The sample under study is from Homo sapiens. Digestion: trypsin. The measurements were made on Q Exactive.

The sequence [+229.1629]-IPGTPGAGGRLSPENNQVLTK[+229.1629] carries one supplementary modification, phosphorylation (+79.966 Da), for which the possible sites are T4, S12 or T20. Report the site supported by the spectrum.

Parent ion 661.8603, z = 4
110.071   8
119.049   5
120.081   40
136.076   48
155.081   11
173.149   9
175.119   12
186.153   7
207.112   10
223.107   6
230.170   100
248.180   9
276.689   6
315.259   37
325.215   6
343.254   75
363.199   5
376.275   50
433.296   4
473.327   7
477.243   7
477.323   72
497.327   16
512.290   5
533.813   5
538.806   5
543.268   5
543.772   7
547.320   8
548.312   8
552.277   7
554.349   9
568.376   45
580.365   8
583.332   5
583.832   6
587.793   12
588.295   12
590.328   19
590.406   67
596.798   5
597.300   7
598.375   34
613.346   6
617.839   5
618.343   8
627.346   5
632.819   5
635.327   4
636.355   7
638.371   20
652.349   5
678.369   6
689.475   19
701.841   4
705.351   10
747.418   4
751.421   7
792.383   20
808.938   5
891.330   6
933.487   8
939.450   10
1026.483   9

S12, not T4, is consistent with b10++ at 547.320 and b4 at 598.375. Checked against y2 at 477.323, y3 at 590.406 and y4 at 689.475: S12 fits, no fit for T20. The site is S12, that is, [+229.1629]-IPGTPGAGGRLS[+79.9663]PENNQVLTK[+229.1629].

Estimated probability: 99%
Peak identities: 155.08: internal-PG, 230.17: tag ion, 315.26: a1, 343.25: b1, 376.28: y1, 477.32: y2, 497.33: b3, 538.81: b10-NH3++, 547.32: b10++, 580.37: b4-H2O, 590.41: y3, 598.38: b4, 636.36: y9++, 638.37: b12-H3PO4++, 689.48: y4, 751.42: b14-H3PO4++